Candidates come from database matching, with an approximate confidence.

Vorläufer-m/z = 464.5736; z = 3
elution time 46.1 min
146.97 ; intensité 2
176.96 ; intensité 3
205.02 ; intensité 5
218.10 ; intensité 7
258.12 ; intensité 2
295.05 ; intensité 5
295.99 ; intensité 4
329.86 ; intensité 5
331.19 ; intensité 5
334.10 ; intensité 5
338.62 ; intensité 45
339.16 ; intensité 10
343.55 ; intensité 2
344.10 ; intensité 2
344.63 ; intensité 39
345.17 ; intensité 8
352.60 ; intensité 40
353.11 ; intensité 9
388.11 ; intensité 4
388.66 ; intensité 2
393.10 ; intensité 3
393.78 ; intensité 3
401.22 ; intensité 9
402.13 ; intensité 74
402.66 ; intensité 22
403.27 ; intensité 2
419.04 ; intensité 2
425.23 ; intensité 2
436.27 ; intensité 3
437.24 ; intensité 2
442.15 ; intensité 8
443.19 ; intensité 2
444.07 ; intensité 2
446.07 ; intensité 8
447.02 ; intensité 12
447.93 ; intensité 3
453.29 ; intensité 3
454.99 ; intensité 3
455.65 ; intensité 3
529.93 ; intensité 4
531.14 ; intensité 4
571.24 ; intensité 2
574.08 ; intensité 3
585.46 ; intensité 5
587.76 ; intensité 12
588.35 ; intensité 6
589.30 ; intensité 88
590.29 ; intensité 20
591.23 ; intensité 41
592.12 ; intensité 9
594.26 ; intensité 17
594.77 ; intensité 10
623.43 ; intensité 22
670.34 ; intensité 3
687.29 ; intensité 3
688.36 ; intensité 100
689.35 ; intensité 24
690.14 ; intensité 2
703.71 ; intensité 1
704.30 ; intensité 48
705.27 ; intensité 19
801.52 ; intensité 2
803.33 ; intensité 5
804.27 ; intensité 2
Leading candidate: GFEQEIVEELAK
Certainty: 99%
Competing matches: none in contention
Bonds covered: 8 of 11
Precursor neutral mass: 1390.699 Da
Fragment matches: 205.02 = b2, 218.10 = y2, 331.19 = y3, 334.10 = b3, 344.63 = y6²⁺, 352.60 = b6²⁺, 401.22 = y7²⁺, 402.13 = b7²⁺, 442.15 = y4-H2O, 529.93 = y9²⁺, 571.24 = y5-H2O, 587.76 = b10²⁺, 589.30 = y5, 590.29 = y5+i, 591.23 = b5, 592.12 = b5+i, 594.26 = y10²⁺, 623.43 = b11²⁺, 670.34 = y6-H2O, 687.29 = b6-NH3, 688.36 = y6, 689.35 = y6+i, 704.30 = b6, 705.27 = b6+i, 801.52 = y7, 803.33 = b7, 804.27 = b7+i

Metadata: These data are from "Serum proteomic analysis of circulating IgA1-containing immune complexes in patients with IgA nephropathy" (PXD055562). Sample conditions: organism: Homo sapiens; material: blood serum; extract: polymeric IgA1 fraction. The peptides come from proteins digested with trypsin. The mass spectrometer was LTQ Orbitrap Velos. Fragments were measured at unit resolution, so match them within 0.5 m/z.